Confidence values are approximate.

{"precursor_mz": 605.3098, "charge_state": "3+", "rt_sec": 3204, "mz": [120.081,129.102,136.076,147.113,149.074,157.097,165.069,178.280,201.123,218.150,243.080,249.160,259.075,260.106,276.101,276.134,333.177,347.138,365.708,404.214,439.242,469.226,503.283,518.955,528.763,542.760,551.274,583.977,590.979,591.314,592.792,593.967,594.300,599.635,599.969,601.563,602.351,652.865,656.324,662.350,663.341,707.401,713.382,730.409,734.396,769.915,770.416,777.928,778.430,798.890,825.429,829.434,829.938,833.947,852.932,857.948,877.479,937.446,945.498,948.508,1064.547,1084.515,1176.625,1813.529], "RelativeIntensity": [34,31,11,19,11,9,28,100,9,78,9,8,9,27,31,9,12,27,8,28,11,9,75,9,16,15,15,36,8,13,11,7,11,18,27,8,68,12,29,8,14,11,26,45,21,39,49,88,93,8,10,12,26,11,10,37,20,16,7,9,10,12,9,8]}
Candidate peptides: {"M[+15.9949]QAYKLDAFQVVADAK": 0.99}
Modifications: oxidation on M1
Calculated mass: 1812.9080 Da
Matched intensity: 59%
Protein match: 3D-(3,5/4)-trihydroxycyclohexane-1,2-dione hydrolase (iolD, P42415)
Protein positions: 333-348
Order not shown by the fragments: L6-D7
Peak labels: 218.150 [y2], 503.283 [y5], 602.351 [y6], 770.416 [y14++ 13C], 730.409 [y7], 769.915 [y14++], 583.977 [p-CH4SO+++], 120.081 [F immonium], 276.101 [b2], 129.102 [y1-H2O], 656.324 [b11++], 404.214 [y4], 347.138 [b3], 599.969 [p-NH3+++ 13C], 713.382 [y7-NH3], 734.396 [y13++], 877.479 [y8], 147.113 [y1], 599.635 [p-NH3+++], 937.446 [b8], 542.760 [b9++], 333.177 [y3], 652.865 [y12++], 1084.515 [b9], 136.076 [Y immonium], 833.947 [y15++], 439.242 [y8++], 825.429 [y15-NH3++], 259.075 [b2-NH3], 1176.625 [y11], 469.226 [b8++], 948.508 [y9], 201.123 [y2-NH3], 276.134 [int. FQ], 798.890 [b14++], 365.708 [y7++]

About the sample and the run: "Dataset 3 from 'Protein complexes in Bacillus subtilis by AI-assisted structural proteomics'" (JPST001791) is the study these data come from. In terms of species, the sample is from Bacillus subtilis subsp. subtilis str. 168. The sample: strain: 168; material: cells, soluble proteome; treatment: in-cell crosslinking with DSSO; extract: crosslinked peptides enriched by cation exchange and size exclusion chromatography. Proteins were proteolysed with trypsin. For these measurements the instrument was Orbitrap Fusion Lumos.